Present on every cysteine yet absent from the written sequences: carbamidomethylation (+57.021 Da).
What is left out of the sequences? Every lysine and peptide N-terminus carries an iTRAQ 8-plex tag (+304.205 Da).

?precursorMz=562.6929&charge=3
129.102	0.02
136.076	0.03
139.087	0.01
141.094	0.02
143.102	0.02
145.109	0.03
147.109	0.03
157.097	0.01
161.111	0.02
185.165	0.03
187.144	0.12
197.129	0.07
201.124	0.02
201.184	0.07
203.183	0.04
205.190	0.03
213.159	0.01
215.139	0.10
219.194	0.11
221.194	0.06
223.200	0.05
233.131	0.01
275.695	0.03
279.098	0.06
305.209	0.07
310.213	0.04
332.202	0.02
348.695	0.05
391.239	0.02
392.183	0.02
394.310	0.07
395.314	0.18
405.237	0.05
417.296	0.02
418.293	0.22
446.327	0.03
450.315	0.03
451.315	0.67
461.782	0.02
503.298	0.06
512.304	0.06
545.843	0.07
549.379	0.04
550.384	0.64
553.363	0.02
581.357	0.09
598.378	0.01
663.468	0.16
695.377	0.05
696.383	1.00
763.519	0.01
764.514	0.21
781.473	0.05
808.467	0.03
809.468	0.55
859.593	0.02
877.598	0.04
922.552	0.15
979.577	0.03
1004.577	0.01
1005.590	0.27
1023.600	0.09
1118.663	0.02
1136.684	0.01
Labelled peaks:
451.315: y1 +K
550.384: y2 +V
275.695: y2^2
663.468: y3 +L
764.514: y4 +T
877.598: y5 +L
553.363: y7^2 +DI
418.293: b1 +L
581.357: b2 +Y
696.383: b3 +D
809.468: b4 +I
922.552: b5 +L
1023.600: b6 +T
1136.684: b7 +L
859.593: y5-H2O
1005.590: b6-H2O
1118.663: b7-H2O
781.473: a4
185.165: int LV-CO
187.144: int LT-CO
197.129: int LT-H2O
213.159: int LV
215.139: int LT
279.098: int YD
392.183: int YDI
136.076: imm Y
305.209: tag ion
Best hit: LYDILTLVK
Certainty: 99%
Modified residues: only the fixed ones; Error: -1.2 ppm; From protein: Protein translocase subunit SecA (secA, A0T0G5); Location: 504-512; Organism: Phaeodactylum tricornutum; Measured neutral mass: 1685.057 Da; Residues the ladder does not order: none

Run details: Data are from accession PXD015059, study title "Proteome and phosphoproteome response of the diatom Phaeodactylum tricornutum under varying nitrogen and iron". Sample from Phaeodactylum tricornutum. Sample details: material: cells. Cleaved with trypsin. Acquisition instrument: LTQ Orbitrap Velos.